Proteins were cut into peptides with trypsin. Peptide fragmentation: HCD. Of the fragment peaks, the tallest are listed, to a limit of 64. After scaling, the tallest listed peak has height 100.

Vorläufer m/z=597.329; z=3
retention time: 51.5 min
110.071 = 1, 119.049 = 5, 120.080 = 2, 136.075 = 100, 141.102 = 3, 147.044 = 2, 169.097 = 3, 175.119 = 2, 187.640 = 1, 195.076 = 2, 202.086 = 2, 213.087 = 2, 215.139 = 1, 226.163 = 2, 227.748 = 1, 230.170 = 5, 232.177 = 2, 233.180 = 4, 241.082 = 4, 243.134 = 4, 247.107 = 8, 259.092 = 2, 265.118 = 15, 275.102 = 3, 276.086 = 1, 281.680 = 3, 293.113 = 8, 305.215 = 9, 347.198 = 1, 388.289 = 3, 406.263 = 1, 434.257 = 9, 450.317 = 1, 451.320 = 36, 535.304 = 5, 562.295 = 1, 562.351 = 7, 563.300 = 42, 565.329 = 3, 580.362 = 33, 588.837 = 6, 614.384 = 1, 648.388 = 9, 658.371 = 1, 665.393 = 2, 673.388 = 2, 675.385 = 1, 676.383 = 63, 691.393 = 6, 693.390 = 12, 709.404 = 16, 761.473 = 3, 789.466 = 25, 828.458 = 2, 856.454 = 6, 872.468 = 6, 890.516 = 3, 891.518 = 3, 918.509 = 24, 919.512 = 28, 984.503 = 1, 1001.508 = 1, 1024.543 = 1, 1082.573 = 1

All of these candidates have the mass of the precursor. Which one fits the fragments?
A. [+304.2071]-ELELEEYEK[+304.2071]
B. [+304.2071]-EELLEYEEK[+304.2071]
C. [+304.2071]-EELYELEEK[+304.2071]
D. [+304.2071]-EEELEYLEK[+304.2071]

Best fit: B
b and y ions with a match: 9 for A, 11 for B, 7 for C and 5 for D.

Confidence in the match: near certain
Peak assignments:
y1	451.32
y1 2+	226.16
y2	580.36
y3	709.40
y4	872.47
y5	1001.51
b1	434.26
b2	563.30
b3	676.38
b4	789.47
b5	918.51
y2-H2O	562.35
y2-H2O 2+	281.68
y3-H2O	691.39
b3-H2O	658.37
a1	406.26
a2	535.30
a3	648.39
a4	761.47
a5	890.52
internal EL-CO	215.14
internal EE-H2O	241.08
internal EL	243.13
internal EE	259.09
internal EY-CO	265.12
internal EY-H2O	275.10
internal EY	293.11
immonium Y	136.08
whole tag	305.22
a5 isotope	891.52
b5 isotope	919.51